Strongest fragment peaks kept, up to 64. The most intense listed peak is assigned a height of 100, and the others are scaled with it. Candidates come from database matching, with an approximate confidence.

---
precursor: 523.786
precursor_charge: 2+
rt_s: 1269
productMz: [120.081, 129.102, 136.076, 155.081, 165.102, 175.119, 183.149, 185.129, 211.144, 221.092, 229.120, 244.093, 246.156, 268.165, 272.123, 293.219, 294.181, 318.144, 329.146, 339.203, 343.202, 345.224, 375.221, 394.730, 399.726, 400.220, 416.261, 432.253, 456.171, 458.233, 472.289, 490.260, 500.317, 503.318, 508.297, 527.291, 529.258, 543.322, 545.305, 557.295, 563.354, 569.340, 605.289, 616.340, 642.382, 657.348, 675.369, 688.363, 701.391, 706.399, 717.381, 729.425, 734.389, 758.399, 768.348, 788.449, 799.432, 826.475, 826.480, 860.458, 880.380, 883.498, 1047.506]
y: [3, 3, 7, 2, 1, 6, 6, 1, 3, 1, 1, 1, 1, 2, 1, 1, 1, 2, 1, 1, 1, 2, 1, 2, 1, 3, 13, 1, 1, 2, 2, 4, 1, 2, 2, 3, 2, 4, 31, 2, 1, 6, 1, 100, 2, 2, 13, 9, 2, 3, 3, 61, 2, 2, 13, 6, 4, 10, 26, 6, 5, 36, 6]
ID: YGPLAEAVAR (99%)
Observed mass: 1045.557 Da; Stretches of unproven order: none
Assigned peaks:
136.076 → immonium Y
155.081 → int. GP
175.119 → y1
183.149 → int. PL-CO
185.129 → int. LA
211.144 → int. PL
221.092 → b2
246.156 → y2
268.165 → int. GPL
272.123 → int. AEA
318.144 → b3
339.203 → int. GPLA
345.224 → y3
416.261 → y4
527.291 → y5-H2O
545.305 → y5
616.340 → y6
729.425 → y7
826.480 → y8
883.498 → y9

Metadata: The sample analysed here came from Chlamydomonas reinhardtii. Experimental condition: material: cells, membrane-enriched pellet; treatment: control (UV-B blocked); time: 16 h; medium: High Salt Medium. The peptides come from proteins digested with trypsin. The mass spectrometer used for acquisition was Q Exactive HF.